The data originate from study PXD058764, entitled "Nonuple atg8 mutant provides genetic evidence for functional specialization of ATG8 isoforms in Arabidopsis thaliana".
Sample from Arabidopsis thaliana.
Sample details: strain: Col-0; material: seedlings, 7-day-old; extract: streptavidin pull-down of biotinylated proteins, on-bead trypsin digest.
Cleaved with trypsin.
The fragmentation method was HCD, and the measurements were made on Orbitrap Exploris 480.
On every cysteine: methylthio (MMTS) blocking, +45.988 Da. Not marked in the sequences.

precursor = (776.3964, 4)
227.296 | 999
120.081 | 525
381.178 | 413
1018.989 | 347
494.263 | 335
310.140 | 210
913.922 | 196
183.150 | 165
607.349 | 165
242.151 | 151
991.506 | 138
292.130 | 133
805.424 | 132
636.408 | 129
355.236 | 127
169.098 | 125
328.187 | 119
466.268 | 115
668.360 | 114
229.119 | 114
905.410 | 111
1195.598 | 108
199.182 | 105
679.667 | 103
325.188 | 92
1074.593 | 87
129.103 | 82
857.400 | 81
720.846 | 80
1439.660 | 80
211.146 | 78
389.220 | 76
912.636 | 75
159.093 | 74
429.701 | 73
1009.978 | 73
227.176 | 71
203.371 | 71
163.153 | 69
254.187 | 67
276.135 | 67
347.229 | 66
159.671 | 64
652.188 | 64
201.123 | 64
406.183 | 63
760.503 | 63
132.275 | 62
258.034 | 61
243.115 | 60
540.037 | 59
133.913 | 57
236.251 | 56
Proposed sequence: (-18.01)-ETPAIILQFAPLNSSVDEGFWHSFSSLK [40%]
Precursor neutral mass: 3101.556 Da
What each peak is: 347.229 = y3 +SLK, 668.360 = y6 +SFS, 805.424 = y7 +H, 991.506 = y8 +W, 1195.598 = y10 +GF, 1439.660 = y12 +DE, 913.922 = y16++, 1018.989 = y18++ +PL, 679.667 = y18+++, 310.140 = b3 +(-18.01)-ETP, 381.178 = b4 +A, 494.263 = b5 +I, 607.349 = b6 +I, 129.103 = y1-H2O, 905.410 = y16-NH3++, 1009.978 = y18-H2O++, 292.130 = b3-H2O, 466.268 = a5, 169.098 = internal-PA, 183.150 = internal-PL-CO, 199.182 = internal-II-CO, 201.123 = internal-SL, 211.146 = internal-PL, 227.176 = internal-II, 242.151 = internal-LQ, 276.135 = internal-QF, 325.188 = internal-PLN, 355.236 = internal-ILQ, 389.220 = internal-LQF, 636.408 = internal-PAIILQ, 120.081 = Imm-F, 159.093 = Imm-W